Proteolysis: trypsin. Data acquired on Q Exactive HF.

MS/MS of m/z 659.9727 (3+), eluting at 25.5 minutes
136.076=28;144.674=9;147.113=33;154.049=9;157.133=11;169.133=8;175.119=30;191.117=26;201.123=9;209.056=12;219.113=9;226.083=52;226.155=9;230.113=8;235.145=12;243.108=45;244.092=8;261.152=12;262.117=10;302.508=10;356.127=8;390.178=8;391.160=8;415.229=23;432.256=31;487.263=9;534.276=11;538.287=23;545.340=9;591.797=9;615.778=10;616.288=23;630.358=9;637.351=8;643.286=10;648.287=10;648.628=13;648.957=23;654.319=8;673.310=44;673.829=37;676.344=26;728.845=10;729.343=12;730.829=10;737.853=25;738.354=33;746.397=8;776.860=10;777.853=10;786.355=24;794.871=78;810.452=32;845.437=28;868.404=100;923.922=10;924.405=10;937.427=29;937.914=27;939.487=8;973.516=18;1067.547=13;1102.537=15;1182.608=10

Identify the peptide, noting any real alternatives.
NQFNEYDQEHQIREK
Certainty: 0.99

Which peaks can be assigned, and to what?
y13++ (868.404), y12++ (794.871), b2-NH3+ (226.083), b2+ (243.108), y11++ iso1 (738.354), y1+ (147.113), y6+ (810.452), y3+ (432.256), Imm-Y (136.076), y11++ (737.853), y12-NH3++ (786.355), y3-NH3+ (415.229), y8+ (1067.547), y11-NH3++ (729.343), y8++ (534.276), y14-NH3++ (923.922), FN internal (262.117), y11-H2O++ (728.845), y9++ (591.797), y4+ (545.340), y7+ (939.487), b3+ (390.178), NE internal (244.092), FNE internal (391.160)

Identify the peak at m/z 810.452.
The ion y6+ accounts for m/z 810.452: the last 6 residues (HQIREK), charge 1+.

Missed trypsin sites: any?
The chain stayed uncut after R13, which makes 1.